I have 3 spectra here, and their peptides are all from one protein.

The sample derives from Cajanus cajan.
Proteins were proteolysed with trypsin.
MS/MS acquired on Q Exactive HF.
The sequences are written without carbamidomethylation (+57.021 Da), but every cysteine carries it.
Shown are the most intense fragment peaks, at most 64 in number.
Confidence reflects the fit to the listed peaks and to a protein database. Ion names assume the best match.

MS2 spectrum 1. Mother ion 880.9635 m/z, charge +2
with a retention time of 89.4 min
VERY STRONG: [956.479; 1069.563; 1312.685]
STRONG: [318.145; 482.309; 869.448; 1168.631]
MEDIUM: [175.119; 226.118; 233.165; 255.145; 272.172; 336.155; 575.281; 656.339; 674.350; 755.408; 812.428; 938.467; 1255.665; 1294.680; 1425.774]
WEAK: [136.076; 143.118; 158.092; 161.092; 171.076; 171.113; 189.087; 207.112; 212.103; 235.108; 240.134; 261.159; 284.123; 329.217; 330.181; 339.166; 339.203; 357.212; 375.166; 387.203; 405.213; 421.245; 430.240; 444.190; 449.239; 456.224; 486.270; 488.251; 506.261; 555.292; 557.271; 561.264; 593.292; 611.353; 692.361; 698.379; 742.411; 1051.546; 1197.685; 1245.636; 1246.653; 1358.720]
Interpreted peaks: 175.119 y1; 272.172 y2; 482.309 y4; 611.353 y5; 698.379 y6; 755.408 y7; 812.428 y8; 869.448 y9; 956.479 y10; 1069.563 y11; 1168.631 y12; 1255.665 y13; 1312.685 y14; 1425.774 y15; 189.087 b2; 336.155 b3; 449.239 b4; 506.261 b5; 593.292 b6; 692.361 b7; 158.092 y1-NH3; 255.145 y2-NH3; 938.467 y10-H2O; 1051.546 y11-H2O; 1294.680 y14-H2O; 171.076 b2-H2O; 318.145 b3-H2O; 488.251 b5-H2O; 575.281 b6-H2O; 674.350 b7-H2O; 161.092 a2; 421.245 a4; 143.118 IG-CO internal; 171.113 IG internal; 207.112 SF-CO internal; 233.165 FI-CO internal; 235.108 SF internal; 261.159 FI internal; 357.212 IGSV internal; 405.213 SFIG internal
Matches: {"TSFIGSVLSGGGSEPLPR": 0.99}

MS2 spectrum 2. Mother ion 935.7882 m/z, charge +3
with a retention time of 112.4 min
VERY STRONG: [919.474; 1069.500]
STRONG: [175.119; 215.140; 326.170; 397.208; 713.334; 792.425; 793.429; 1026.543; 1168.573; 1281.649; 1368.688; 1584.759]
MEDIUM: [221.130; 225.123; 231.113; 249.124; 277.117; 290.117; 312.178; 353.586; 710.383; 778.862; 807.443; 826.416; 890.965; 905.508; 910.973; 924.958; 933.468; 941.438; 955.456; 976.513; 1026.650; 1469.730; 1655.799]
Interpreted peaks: 175.119 y1; 312.178 y2; 713.334 y6; 826.416 y7; 955.456 y8; 1069.500 y9; 1168.573 y10; 1281.649 y11; 1368.688 y12; 1469.730 y13; 1584.759 y14; 1655.799 y15; 933.468 y17++; 249.124 b2; 924.958 y17-NH3++; 231.113 b2-H2O; 221.130 a2; 277.117 FE internal; 290.117 TMG internal; 397.208 PLAD internal
Matches: {"FTMGLFENPLADTSLVNELGSQEHR": 0.99}

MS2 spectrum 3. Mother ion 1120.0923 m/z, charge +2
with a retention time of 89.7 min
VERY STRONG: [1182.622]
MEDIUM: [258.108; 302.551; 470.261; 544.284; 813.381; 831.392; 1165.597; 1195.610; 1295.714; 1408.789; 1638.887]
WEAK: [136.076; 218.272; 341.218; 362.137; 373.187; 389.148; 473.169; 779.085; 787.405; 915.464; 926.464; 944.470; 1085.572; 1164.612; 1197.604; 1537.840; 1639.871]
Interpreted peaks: 544.284 y5; 787.405 y8; 915.464 y9; 1085.572 y11; 1182.622 y12; 1295.714 y13; 1408.789 y14; 1537.840 y15; 1638.887 y16; 341.218 b3; 470.261 b4; 831.392 b7; 944.470 b8; 1164.612 y12-H2O; 1165.597 y12-NH3; 813.381 b7-H2O; 926.464 b8-H2O; 258.108 QE internal; 362.137 EMT internal; 389.148 QEM internal
Matches: {"IVQEMTEIIPGLQGSVPANSR": 0.99}

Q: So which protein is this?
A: Lysosomal beta glucosidase (KK1_040271, A0A151R7H3).

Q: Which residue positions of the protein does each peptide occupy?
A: TSFIGSVLSGGGSEPLPR (73-90), IVQEMTEIIPGLQGSVPANSR (226-246), FTMGLFENPLADTSLVNELGSQEHR (411-435).

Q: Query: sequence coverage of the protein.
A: They account for 64 of the protein's 708 residues (9%).